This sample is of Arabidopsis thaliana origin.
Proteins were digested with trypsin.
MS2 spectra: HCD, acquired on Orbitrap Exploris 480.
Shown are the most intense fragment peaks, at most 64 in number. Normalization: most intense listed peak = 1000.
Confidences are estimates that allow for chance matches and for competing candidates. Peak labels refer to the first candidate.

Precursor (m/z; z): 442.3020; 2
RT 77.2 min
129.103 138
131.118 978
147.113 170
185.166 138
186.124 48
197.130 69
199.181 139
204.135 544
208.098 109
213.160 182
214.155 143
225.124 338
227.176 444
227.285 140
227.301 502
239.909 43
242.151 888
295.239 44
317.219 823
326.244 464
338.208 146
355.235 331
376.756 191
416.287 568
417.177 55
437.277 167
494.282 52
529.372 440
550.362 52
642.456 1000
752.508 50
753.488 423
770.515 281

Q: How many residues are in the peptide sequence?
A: Residues: 8.

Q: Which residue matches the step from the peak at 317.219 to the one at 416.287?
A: The two peaks differ by 99.068; this matches valine (V), residue mass 99.068.

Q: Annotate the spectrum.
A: 642.456: y6, 242.151: b2, 317.219: y3, 416.287: y4, 204.135: y2, 326.244: int(LIV), 227.176: int(LI), 529.372: y5, 753.488: y7-NH3, 225.124: b2-NH3, 355.235: b3, 770.515: y7, 213.160: int(IV), 147.113: y1, 338.208: b3-NH3, 214.155: a2, 199.181: int(LI-CO), 129.103: y1-H2O, 185.166: int(IV-CO), 550.362: b5-NH3, 186.124: y2-H2O

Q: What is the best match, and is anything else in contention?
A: LQLIVLGK
Estimated confidence: 0.99

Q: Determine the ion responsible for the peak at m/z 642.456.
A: m/z: 642.456 | Ion: y6 | Description: the last 6 residues (LIVLGK), charge 1+

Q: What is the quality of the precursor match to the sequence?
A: m/z calculated: 442.3024. Resulting error: -0.9 ppm.

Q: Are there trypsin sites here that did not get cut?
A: Missed cleavages: none.